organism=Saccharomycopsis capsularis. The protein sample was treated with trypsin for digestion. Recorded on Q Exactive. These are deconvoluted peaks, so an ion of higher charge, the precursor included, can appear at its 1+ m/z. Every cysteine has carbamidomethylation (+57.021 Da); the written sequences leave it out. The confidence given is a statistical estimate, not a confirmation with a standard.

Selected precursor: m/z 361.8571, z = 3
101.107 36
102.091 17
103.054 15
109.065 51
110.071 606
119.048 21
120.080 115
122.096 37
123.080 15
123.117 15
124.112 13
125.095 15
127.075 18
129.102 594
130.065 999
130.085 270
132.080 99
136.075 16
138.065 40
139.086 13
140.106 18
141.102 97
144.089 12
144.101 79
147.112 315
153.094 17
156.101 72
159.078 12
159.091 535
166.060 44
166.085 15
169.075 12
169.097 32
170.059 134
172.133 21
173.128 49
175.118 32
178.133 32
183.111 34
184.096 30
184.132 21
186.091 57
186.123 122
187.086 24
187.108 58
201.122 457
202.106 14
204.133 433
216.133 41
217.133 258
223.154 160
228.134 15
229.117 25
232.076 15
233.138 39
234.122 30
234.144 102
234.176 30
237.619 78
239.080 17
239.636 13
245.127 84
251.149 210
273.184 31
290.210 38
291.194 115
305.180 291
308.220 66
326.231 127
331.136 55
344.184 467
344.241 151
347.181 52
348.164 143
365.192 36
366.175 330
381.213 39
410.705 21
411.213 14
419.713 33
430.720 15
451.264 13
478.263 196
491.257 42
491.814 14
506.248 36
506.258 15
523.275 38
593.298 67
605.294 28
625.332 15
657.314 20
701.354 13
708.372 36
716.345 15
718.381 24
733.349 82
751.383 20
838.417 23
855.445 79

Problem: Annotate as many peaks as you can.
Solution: 110.071 is immonium H, 129.102 is y1-H2O, 159.091 is immonium W, 201.122 is a2, 204.133 is y2, 366.175 is b3, 147.112 is y1, 305.180 is y3, 130.085 is y1-NH3, 348.164 is b3-H2O, 186.123 is y2-H2O, 855.445 is y7, 237.619 is y4-NH3++, 593.298 is b5, 187.108 is y2-NH3, 491.257 is y4, 101.107 is immonium K, 365.192 is internal-HIN, 419.713 is y7-NH3++, 605.294 is y5, 229.117 is b2, 718.381 is y6, 838.417 is y7-NH3, 153.094 is y3++, 701.354 is y6-NH3, 144.089 is y3-H2O++

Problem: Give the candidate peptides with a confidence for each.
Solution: N[+0.9840]IHINWTGK
Estimated confidence: 0.95